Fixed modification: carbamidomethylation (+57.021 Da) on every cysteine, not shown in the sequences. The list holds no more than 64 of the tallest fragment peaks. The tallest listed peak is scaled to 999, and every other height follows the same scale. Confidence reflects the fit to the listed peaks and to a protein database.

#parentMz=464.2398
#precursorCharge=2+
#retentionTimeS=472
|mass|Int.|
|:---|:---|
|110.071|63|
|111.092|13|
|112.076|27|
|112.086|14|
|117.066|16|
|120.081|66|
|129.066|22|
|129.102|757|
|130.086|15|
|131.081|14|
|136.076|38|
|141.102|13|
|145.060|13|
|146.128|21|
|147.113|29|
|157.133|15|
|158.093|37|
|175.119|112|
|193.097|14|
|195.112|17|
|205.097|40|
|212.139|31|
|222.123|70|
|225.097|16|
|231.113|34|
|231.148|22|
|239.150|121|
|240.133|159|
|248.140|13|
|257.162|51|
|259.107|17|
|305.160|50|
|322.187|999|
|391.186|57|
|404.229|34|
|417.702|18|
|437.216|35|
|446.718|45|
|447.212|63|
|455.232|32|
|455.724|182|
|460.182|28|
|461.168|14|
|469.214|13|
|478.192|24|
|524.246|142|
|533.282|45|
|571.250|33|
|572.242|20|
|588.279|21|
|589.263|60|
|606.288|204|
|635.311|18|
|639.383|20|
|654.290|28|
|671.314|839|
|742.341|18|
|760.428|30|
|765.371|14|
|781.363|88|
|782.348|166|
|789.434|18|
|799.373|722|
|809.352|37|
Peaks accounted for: {"175.119": "y1", "322.187": "y2", "437.216": "y3", "524.246": "y4", "671.314": "y5", "799.373": "y6", "257.162": "b2", "404.229": "b3", "606.288": "b5", "158.093": "y1-NH3", "305.160": "y2-NH3", "654.290": "y5-NH3", "781.363": "y6-H2O", "782.348": "y6-NH3", "391.186": "y6-H2O^2+", "239.150": "b2-H2O", "240.133": "b2-NH3", "588.279": "b5-H2O", "589.263": "b5-NH3", "455.232": "precursor-H2O^2+", "455.724": "precursor-NH3^2+", "478.192": "internal QFSD", "112.086": "imm R-NH3", "120.081": "imm F"}
Matches: {"KQFSDFR": "99%"}
PTMs: none
Monoisotopic mass: 926.4610 Da
Mass error: +4.3 ppm
Cleavages seen: 6 of 6
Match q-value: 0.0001
Neutral mass: 926.465 Da
Order taken from the database: none

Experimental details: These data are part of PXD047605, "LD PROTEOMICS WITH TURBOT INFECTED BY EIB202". Organism of origin: Scophthalmus maximus. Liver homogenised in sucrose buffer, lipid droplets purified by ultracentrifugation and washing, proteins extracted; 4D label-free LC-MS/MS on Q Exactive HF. Sample conditions: material: liver lipid droplets; time: 48 hours post-injection; treatment: PBS injection (control). The digesting enzyme was trypsin. MS2 spectra: HCD, acquired on Q Exactive HF.